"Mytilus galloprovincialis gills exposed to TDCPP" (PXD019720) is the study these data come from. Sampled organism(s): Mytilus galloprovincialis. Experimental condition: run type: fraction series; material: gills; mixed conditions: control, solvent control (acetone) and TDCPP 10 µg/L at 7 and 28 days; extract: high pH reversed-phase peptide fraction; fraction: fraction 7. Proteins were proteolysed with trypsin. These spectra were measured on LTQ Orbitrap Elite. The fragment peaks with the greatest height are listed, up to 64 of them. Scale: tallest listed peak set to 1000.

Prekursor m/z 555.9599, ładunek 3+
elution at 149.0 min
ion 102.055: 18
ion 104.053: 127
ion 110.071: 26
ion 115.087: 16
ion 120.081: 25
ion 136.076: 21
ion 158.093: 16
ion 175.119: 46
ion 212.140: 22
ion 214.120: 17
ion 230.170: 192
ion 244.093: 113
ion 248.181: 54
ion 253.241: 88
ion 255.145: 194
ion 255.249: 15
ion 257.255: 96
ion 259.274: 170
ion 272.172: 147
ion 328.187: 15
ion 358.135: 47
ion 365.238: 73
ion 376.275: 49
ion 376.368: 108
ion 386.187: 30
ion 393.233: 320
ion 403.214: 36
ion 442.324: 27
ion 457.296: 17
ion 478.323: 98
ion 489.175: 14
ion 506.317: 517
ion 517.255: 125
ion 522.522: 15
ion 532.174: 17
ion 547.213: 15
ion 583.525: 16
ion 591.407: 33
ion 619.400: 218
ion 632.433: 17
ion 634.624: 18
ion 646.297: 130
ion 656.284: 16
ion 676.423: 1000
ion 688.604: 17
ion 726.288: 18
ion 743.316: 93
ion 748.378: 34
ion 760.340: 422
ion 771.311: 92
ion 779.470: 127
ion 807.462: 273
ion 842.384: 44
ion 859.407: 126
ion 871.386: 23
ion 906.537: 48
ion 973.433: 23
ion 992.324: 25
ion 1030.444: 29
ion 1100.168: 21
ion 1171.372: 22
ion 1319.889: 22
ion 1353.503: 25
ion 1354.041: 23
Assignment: (+229.16)-YIIGMVNENMPR
ID confidence: 0.99
PTMs: a TMT 6/10/11-plex tag on the N-terminus
Calculated mass: 1664.8581 Da
Intensity explained: 80%
Cleavages seen: 11 of 11
Protein: Acetyl-CoA hydrolase (MGAL_10B032800, A0A8B6EXG2)
Location: 949-960
Neutral mass: 1664.858 Da
Identified fragments:
mz,ion
175.119,y1 +R
272.172,y2 +P
403.214,y3 +M
517.255,y4 +N
646.297,y5 +E
760.340,y6 +N
859.407,y7 +V
393.233,b1 +(+229.16)-Y
506.317,b2 +I
619.400,b3 +I
676.423,b4 +G
807.462,b5 +M
906.537,b6 +V
158.093,y1-NH3
255.145,y2-NH3
386.187,y3-NH3
743.316,y6-NH3
842.384,y7-NH3
1030.444,y9-NH3
365.238,a1
478.323,a2
591.407,a3
779.470,a5
214.120,int(VN)
244.093,int(NE)
358.135,int(NEN)
489.175,int(NENM)
102.055,E immonium
104.053,M immonium
136.076,Y immonium
230.170,tag ion